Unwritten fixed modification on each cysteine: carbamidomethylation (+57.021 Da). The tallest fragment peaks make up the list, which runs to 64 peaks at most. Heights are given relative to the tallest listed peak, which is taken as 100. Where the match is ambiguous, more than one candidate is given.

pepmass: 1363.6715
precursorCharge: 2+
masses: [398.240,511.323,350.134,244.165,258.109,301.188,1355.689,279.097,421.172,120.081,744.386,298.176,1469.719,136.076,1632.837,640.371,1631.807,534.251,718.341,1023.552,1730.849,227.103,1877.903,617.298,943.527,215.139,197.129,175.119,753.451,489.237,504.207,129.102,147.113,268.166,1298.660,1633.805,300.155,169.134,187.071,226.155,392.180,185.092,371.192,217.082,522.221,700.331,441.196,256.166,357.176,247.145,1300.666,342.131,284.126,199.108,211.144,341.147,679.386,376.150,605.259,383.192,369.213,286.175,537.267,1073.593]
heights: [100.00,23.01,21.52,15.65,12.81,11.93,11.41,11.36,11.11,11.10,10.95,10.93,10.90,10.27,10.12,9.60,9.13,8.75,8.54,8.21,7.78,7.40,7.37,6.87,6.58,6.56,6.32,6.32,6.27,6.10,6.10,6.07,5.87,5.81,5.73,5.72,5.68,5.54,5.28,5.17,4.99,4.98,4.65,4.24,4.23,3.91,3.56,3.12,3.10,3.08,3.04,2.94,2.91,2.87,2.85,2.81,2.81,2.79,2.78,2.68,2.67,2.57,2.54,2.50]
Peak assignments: 147.11: y_1 +K, 244.17: y_2 +P, 301.19: y_3 +G, 398.24: y_4 +P, 511.32: y_5 +L, 640.37: y_6 +E, 753.45: y_7 +I, 943.53: y_8 +W[Trp->Kynurenin], 1298.66: y_11 +PEE, 1355.69: y_12 +G, 1469.72: y_13 +N, 1730.85: y_15 +FN, 1877.90: y_16 +F, 279.10: b_2 +YD, 350.13: b_3 +A, 421.17: b_4 +A, 534.25: b_5 +L, 129.10: y_1-H2O, 226.16: y_2-H2O, 617.30: b_6-H2O, 718.34: b_7-H2O, 187.07: int DA, 197.13: int LT-H2O, 199.11: int PE-CO, 211.14: int LP, 215.14: int LT, 227.10: int PE, 256.17: int AAL, 258.11: int DAA, 268.17: int LPG, 284.13: int GPE, 286.18: int ALT, 371.19: int DAAL, 120.08: F immonium, 136.08: Y immonium
ID: YDAALTTLFFNNGPEEW[Trp->Kynurenin]IELPGPK
Confidence: strong, 90%
Competing matches: n/a
Mods: oxidation to kynurenine on W17; Elemental formula: C127H184N28O39; Calculated mass: 2725.3275 Da; Cleavages seen: 17 of 23; Precursor neutral mass: 2725.328 Da

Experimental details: Organisms in this study: Spodoptera frugiperda and Trichoplusia ni. The peptides come from proteins digested with trypsin. Where isotope peaks gave a fragment's charge, it was converted to its singly charged m/z.